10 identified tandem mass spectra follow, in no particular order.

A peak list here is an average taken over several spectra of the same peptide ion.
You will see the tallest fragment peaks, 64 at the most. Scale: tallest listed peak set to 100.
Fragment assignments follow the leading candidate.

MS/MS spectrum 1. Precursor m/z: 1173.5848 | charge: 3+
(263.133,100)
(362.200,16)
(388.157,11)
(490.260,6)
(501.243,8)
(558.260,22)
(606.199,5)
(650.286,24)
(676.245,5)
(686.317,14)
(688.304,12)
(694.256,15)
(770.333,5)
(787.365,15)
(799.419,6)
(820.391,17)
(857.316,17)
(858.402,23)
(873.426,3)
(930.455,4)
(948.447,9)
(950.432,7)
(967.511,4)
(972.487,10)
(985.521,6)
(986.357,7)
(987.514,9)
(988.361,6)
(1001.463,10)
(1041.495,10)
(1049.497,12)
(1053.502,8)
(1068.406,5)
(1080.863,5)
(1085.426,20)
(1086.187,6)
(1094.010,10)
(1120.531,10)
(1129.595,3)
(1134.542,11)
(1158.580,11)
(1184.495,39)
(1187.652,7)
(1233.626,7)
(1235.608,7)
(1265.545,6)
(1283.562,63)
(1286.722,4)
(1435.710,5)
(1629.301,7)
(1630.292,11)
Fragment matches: 263.133 = y2 +PF; 362.200 = y3 +V; 490.260 = y4 +Q; 650.286 = y5 +C[Carbamidomethyl]; 820.391 = y7 +GI; 948.447 = y8 +Q; 1049.497 = y9 +T; 1120.531 = y10 +A; 1233.626 = y11 +L; 694.256 = b6; 857.316 = b7 +Y; 986.357 = b8 +E; 1085.426 = b9 +V; 1184.495 = b10 +V; 1283.562 = b11 +V; 606.199 = b5-NH3; 676.245 = b6-H2O; 1068.406 = b9-NH3; 1265.545 = b11-H2O; 388.157 = int(C[Carbamidomethyl]QV); 501.243 = int(IC[Carbamidomethyl]QV)
Sequences that fit:
1. EEYSNAYEVVVPAYSVVTVSVLATQGIC[Carbamidomethyl]QVPF (90%)
Monoisotopic mass: 3517.7327 Da

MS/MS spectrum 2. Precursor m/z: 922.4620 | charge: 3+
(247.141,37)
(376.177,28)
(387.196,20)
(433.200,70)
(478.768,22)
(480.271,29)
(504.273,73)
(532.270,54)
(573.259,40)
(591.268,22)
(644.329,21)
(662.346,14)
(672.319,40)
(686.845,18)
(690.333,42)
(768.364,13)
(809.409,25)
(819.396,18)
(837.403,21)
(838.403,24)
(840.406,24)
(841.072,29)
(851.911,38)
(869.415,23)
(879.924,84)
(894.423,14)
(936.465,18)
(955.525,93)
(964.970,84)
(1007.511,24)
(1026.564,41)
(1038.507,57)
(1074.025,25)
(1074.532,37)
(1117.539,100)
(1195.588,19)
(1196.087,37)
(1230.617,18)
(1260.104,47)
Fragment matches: 480.271 = y4; 955.525 = y9; 1026.564 = y10 +A; 1230.617 = y12 +GM[Oxidation]; 686.845 = y14(2+) +AA; 879.924 = y20(2+); 936.465 = y21(2+) +L; 964.970 = y22(2+) +G; 1038.507 = y23(2+) +F; 1074.025 = y24(2+) +A; 1117.539 = y25(2+) +S; 1195.588 = y27(2+) +GV; 1260.104 = y28(2+) +E; 840.406 = y28(3+); 247.141 = b2 +FV; 376.177 = b3 +E; 433.200 = b4 +G; 532.270 = b5 +V; 690.333 = b7 +SA; 837.403 = b8 +F; 894.423 = b9 +G; 1007.511 = b10 +L; 672.319 = b7-H2O; 819.396 = b8-H2O; 504.273 = a5; 662.346 = a7; 809.409 = a8; 1074.532 = y24(2+) isotope; 1196.087 = y27(2+) isotope
Sequences that fit:
1. FVEGVSAFGLGGGGGTAAGM[Oxidation]APGAHLAVYK (90%)
Monoisotopic mass: 2764.3643 Da

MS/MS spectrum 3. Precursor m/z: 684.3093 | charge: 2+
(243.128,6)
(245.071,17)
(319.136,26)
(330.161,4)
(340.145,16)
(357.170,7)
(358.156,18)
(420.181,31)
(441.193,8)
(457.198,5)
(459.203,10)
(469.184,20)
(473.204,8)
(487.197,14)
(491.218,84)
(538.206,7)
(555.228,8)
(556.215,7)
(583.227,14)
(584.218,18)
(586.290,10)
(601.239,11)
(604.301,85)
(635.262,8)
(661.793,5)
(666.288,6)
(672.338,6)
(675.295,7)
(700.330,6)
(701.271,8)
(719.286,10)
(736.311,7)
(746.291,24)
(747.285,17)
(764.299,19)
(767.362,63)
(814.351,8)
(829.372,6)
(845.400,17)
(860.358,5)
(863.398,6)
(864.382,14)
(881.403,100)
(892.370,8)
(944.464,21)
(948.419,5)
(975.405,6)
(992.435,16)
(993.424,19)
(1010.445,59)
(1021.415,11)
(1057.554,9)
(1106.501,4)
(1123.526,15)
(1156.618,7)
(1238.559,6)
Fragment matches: 319.136 = y2 +HY; 420.181 = y3 +T; 491.218 = y4 +A; 604.301 = y5 +I; 767.362 = y6 +Y; 881.403 = y7 +N; 1010.445 = y8 +E; 1123.526 = y9 +L; 1238.559 = y10 +D; 245.071 = b2 +ED; 358.156 = b3 +L; 487.197 = b4 +E; 601.239 = b5 +N; 764.299 = b6 +Y; 948.419 = b8 +IA; 473.204 = y4-H2O; 586.290 = y5-H2O; 863.398 = y7-H2O; 864.382 = y7-NH3; 992.435 = y8-H2O; 993.424 = y8-NH3; 1106.501 = y9-NH3; 340.145 = b3-H2O; 469.184 = b4-H2O; 583.227 = b5-H2O; 746.291 = b6-H2O; 860.358 = b7-NH3; 330.161 = a3; 459.203 = a4; 736.311 = a6; 675.295 = precursor-H2O(2+); 243.128 = int(LE); 357.170 = int(LEN); 747.285 = b6-H2O isotope
Sequences that fit:
1. EDLENYIATHY (99%)
Monoisotopic mass: 1366.6041 Da

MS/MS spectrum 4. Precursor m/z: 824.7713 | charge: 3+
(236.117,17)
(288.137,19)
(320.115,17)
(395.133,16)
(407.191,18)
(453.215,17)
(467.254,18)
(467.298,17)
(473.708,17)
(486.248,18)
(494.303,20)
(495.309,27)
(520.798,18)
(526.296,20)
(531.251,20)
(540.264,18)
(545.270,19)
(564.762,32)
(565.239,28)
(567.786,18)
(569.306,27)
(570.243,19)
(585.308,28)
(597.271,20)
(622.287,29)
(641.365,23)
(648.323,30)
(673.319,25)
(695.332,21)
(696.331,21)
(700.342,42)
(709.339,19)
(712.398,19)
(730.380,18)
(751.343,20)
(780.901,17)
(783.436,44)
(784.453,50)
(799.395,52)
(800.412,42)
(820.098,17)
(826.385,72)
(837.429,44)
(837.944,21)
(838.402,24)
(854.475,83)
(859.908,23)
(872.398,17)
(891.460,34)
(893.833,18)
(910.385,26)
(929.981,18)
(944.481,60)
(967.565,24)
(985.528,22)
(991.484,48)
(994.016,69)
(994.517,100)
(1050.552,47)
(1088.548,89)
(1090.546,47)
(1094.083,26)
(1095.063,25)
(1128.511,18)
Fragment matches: 494.303 = y4; 641.365 = y5 +F; 712.398 = y6 +A; 783.436 = y7 +A; 854.475 = y8 +A; 967.565 = y9 +I; 837.429 = y19(2+); 944.481 = y21(2+) +DV; 994.016 = y22(2+) +V; 1050.552 = y23(2+) +L; 1094.083 = y24(2+) +S; 486.248 = b5; 585.308 = b6 +V; 700.342 = b7 +D; 799.395 = b8 +V; 800.412 = y18-NH3(2+); 838.402 = b9-H2O; 545.270 = b12-H2O(2+); 673.319 = b16-H2O(2+); 453.215 = int(AFPH); 837.944 = y19(2+) isotope; 994.517 = y22(2+) isotope
Sequences that fit:
1. GIDSLVDVGGGHGGAAAAIAAAFPHLK (90%)
Monoisotopic mass: 2471.2921 Da

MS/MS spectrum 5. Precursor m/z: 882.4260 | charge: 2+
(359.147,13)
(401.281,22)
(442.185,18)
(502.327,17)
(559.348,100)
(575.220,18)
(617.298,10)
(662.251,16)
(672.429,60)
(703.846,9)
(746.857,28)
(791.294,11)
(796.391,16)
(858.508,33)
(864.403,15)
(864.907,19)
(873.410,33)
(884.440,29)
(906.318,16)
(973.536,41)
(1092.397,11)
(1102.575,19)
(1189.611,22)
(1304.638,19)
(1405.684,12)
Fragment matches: 401.281 = y3 +IIR; 502.327 = y4 +T; 559.348 = y5 +G; 672.429 = y6 +L; 858.508 = y7 +W; 973.536 = y8 +D; 1102.575 = y9 +E; 1189.611 = y10 +S; 1304.638 = y11 +D; 1405.684 = y12 +T; 746.857 = y13(2+) +S; 796.391 = y14(2+) +V; 359.147 = b4; 575.220 = b6 +TD; 662.251 = b7 +S; 791.294 = b8 +E; 906.318 = b9 +D; 1092.397 = b10 +W; 442.185 = b5-H2O; 873.410 = precursor-H2O(2+)
Sequences that fit:
1. GDVSTDSEDWLGTIIR (99%)
Monoisotopic mass: 1762.8374 Da

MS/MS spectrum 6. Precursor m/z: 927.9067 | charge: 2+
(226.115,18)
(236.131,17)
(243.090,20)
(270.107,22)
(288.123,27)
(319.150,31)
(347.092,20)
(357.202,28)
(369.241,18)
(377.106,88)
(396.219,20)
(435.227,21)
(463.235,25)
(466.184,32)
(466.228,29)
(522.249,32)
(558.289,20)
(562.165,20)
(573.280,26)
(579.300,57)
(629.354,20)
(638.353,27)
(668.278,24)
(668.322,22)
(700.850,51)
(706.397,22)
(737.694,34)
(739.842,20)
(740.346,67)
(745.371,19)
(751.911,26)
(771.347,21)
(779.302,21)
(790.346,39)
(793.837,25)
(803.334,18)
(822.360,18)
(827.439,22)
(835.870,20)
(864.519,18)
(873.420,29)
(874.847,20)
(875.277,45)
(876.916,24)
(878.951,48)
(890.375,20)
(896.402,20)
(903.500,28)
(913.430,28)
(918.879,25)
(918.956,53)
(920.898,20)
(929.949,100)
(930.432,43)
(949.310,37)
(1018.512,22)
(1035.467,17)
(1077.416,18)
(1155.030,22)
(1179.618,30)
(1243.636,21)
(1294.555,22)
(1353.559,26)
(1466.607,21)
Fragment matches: 319.150 = y3 +DGK; 466.228 = y4 +F; 579.300 = y5 +L; 1179.618 = y11; 739.842 = y14(2+) +PDS; 377.106 = b4; 949.310 = b10; 890.375 = y17-H2O(2+); 918.879 = precursor-H2O(2+)
Sequences that fit:
1. GGDM[Oxidation]PDSSDAIDVLFDGK (90%)
Monoisotopic mass: 1853.7989 Da

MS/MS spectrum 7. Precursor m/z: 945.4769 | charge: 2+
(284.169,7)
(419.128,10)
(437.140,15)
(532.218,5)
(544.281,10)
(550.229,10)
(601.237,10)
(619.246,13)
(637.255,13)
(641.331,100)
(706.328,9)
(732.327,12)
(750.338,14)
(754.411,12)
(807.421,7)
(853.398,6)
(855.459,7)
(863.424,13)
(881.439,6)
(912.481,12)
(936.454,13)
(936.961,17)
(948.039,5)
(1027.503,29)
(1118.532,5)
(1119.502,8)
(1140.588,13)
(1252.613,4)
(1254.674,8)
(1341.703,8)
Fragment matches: 284.169 = y2 +HK; 544.281 = y4 +PY; 641.331 = y5 +P; 754.411 = y6 +L; 855.459 = y7 +T; 912.481 = y8 +G; 1027.503 = y9 +D; 1140.588 = y10 +L; 807.421 = y14(2+); 437.140 = b3 +EFC[Carbamidomethyl]; 550.229 = b4 +L; 637.255 = b5 +S; 750.338 = b6 +L; 863.424 = b7 +L; 419.128 = b3-H2O; 532.218 = b4-H2O; 619.246 = b5-H2O; 732.327 = b6-H2O; 936.454 = precursor-H2O(2+); 936.961 = precursor-NH3(2+)
Sequences that fit:
1. EFC[Carbamidomethyl]LSLLDGTLPPYHK (99%)
Monoisotopic mass: 1888.9393 Da

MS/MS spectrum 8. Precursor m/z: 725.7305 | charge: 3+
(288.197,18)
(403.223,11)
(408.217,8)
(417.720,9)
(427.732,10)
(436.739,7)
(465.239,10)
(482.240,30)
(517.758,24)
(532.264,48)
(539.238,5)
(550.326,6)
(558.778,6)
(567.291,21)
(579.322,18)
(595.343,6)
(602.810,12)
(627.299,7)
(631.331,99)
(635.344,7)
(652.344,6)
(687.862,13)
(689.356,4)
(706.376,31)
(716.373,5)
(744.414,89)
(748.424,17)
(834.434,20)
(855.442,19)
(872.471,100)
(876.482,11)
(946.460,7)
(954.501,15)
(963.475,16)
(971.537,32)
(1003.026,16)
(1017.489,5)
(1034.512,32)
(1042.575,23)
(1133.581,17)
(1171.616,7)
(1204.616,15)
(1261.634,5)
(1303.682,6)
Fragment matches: 288.197 = y2 +IR; 403.223 = y3 +D; 532.264 = y4 +E; 631.331 = y5 +V; 744.414 = y6 +L; 872.471 = y7 +Q; 436.739 = y7(2+); 971.537 = y8 +V; 1042.575 = y9 +A; 1171.616 = y10 +E; 954.501 = y17(2+); 1003.026 = y18(2+) +P; 635.344 = b7; 748.424 = b8 +L; 876.482 = b9 +Q; 1133.581 = b11 +QE; 1204.616 = b12 +A; 1303.682 = b13 +V; 855.442 = y7-NH3; 427.732 = y7-H2O(2+); 408.217 = int(PPNV); 465.239 = int(PPNVG)
Sequences that fit:
1. GLPPNVGLQQEAVQLVEDIR (99%)
Monoisotopic mass: 2174.1695 Da

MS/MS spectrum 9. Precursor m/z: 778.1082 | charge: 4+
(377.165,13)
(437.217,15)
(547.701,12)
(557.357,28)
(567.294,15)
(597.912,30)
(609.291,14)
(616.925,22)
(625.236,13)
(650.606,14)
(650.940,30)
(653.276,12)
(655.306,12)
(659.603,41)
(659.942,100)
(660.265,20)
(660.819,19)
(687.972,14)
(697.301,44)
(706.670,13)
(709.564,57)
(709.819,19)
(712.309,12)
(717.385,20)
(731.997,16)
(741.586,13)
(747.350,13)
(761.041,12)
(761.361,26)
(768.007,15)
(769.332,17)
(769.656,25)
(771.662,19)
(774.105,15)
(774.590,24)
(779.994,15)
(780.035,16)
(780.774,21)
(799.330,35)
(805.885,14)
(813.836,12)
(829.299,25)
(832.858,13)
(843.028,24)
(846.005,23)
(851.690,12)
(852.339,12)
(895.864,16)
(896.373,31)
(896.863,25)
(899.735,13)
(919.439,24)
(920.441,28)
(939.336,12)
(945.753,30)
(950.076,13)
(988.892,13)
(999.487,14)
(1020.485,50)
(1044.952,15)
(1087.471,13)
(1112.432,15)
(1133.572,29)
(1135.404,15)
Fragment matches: 557.357 = y5; 717.385 = y6 +C[Carbamidomethyl]; 919.439 = y8 +DS; 1020.485 = y9 +T; 1133.572 = y10 +L; 567.294 = y10(2+); 999.487 = y17(2+); 761.041 = y20(3+) +GPE; 899.735 = y24(3+); 829.299 = b7; 1112.432 = b10 +GPE; 625.236 = b11(2+) +H; 895.864 = b16(2+); 988.892 = b17(2+) +W; 659.603 = b17(3+); 697.301 = b18(3+) +L; 769.332 = b20(3+) +TD; 851.690 = b22(3+) +SC[Carbamidomethyl]; 547.701 = b10-H2O(2+); 813.836 = b15-NH3(2+); 1087.471 = b19-NH3(2+); 769.656 = b20(3+) isotope; 896.373 = b16(2+) isotope; 896.863 = b16(2+) 2nd isotope; 920.441 = y8 isotope
Sequences that fit:
1. FQHDN[Deamidated]GEGPEHGLSHFWLTDSC[Carbamidomethyl]PLTVK (85%)
2. FQ[Deamidated]HDNGEGPEHGLSHFWLTDSC[Carbamidomethyl]PLTVK (5%)
Same sequence; the site is what is uncertain.
Monoisotopic mass: 3108.4036 Da

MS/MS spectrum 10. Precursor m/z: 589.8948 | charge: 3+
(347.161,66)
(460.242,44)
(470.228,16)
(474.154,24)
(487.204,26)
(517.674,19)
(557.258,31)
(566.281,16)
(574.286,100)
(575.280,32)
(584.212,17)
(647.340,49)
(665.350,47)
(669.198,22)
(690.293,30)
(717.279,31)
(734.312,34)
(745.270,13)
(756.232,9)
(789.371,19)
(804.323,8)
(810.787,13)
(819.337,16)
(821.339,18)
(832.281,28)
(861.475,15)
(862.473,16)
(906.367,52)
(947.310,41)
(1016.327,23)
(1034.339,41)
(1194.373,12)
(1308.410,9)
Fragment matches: 347.161 = y3 +GDR; 460.242 = y4 +I; 574.286 = y5 +N; 734.312 = y6 +C[Carbamidomethyl]; 821.339 = y7 +S; 745.270 = y13(2+); 810.787 = y14(2+) +M; 487.204 = b4; 832.281 = b7 +DDD; 947.310 = b8 +D; 474.154 = b8(2+); 1034.339 = b9 +S; 517.674 = b9(2+); 1194.373 = b10 +C[Carbamidomethyl]; 1308.410 = b11 +N; 557.258 = y5-NH3; 804.323 = y7-NH3; 1016.327 = b9-H2O; 584.212 = precursor-NH3(3+); 575.280 = y5 isotope
Sequences that fit:
1. FMAHDDDDSC[Carbamidomethyl]NIGDR (99%)
Monoisotopic mass: 1766.6624 Da

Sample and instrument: Sampled organism(s): Zea mays. The fragmentation method was CID.